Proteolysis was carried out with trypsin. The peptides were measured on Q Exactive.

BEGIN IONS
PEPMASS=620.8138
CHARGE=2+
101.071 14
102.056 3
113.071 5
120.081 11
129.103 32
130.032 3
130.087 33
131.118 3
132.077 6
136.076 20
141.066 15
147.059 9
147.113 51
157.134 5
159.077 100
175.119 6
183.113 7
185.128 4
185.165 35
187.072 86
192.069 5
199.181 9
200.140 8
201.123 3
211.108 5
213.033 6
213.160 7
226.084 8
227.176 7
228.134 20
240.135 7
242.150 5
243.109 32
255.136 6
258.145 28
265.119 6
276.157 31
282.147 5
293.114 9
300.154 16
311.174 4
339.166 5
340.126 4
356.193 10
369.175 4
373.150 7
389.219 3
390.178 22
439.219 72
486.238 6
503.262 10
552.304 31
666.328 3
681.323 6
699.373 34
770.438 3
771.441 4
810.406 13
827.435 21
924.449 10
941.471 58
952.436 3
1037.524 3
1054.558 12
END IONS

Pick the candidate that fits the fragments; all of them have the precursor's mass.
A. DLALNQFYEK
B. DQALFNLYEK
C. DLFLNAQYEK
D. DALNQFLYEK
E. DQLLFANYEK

D

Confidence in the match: 0.99
Peaks accounted for: 147.11 (y1), 276.16 (y2), 439.22 (y3), 552.30 (y4), 699.37 (y5), 827.44 (y6), 941.47 (y7), 1054.56 (y8), 187.07 (b2), 300.15 (b3), 129.10 (y1-H2O), 130.09 (y1-NH3), 258.15 (y2-H2O), 810.41 (y6-NH3), 924.45 (y7-NH3), 1037.52 (y8-NH3), 282.15 (b3-H2O), 159.08 (a2), 157.13 (internal AL-CO), 185.13 (internal AL), 200.14 (internal LN-CO), 228.13 (internal LN), 243.11 (internal NQ), 265.12 (internal YE-CO), 293.11 (internal YE), 356.19 (internal LNQ), 389.22 (internal QFL), 390.18 (internal NQF), 503.26 (internal LNQF), 101.07 (immonium Q), 102.06 (immonium E), 120.08 (immonium F), 136.08 (immonium Y)